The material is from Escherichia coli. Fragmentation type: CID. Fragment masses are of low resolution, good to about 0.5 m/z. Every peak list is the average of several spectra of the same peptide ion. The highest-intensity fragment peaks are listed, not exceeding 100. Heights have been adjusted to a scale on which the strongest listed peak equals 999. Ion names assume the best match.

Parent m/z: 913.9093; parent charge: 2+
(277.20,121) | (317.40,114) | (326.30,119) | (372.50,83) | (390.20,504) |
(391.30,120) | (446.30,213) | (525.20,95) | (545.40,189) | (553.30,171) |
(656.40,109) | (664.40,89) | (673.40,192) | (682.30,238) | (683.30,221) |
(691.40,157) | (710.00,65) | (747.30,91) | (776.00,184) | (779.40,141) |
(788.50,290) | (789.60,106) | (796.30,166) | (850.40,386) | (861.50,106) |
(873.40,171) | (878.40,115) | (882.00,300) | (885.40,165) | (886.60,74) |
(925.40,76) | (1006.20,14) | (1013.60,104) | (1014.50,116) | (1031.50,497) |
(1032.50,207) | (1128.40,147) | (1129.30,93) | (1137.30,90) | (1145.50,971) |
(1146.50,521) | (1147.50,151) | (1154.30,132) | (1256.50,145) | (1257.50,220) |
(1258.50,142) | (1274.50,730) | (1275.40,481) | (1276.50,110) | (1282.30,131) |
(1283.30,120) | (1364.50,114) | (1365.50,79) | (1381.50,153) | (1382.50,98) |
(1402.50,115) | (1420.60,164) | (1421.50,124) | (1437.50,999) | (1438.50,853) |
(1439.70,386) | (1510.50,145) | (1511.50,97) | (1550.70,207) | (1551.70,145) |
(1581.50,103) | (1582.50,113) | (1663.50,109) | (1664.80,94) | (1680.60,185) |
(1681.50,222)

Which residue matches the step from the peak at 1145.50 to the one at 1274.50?
Observed difference: 129.00. Matching residue: glutamate (E). Residue mass: 129.04.

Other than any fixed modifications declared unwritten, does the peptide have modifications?
Yes. Modification list: oxidation on M1.

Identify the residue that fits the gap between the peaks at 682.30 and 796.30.
A gap of 114.00 fits asparagine (N), residue mass 114.04.

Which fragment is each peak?
y3: 317.40
y4: 446.30
y5: 545.40
y6: 673.40
y7: 788.50
y9: 1031.50
y10: 1145.50
y11: 1274.50
y12: 1437.50
y13: 1550.70
y13^2+: 776.00
b2: 277.20
b3: 390.20
b4: 553.30
b5: 682.30
b6: 796.30
b7: 925.40
b9: 1154.30
b11: 1381.50
b12: 1510.50
b13: 1581.50
b14: 1680.60
y6-NH3: 656.40
y8-NH3: 885.40
y9-H2O: 1013.60
y9-NH3: 1014.50
y11-H2O: 1256.50
y11-NH3: 1257.50
y12-NH3: 1420.60
b5-H2O: 664.40
b6-NH3: 779.40
b9-NH3: 1137.30
b11-NH3: 1364.50
a4: 525.20
b3 isotope: 391.30
y7 isotope: 789.60
y8-NH3 isotope: 886.60
y9 isotope: 1032.50
y10 isotope: 1146.50
y11-NH3 isotope: 1258.50
y11 isotope: 1275.40
b11-NH3 isotope: 1365.50
b11 isotope: 1382.50
y12-NH3 isotope: 1421.50
y12 isotope: 1438.50
b12 isotope: 1511.50
y13 isotope: 1551.70
b13 isotope: 1582.50
b14 isotope: 1681.50

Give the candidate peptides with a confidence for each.
1. M[Oxidation]EIYENENDQVEAVK	firm, 99%

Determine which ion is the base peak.
m/z 1437.50: y12, the last 12 residues (YENENDQVEAVK), charge 1+.

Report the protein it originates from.
Ancillary SecYEG translocon subunit (yfgM, P76576), residues 1 to 15.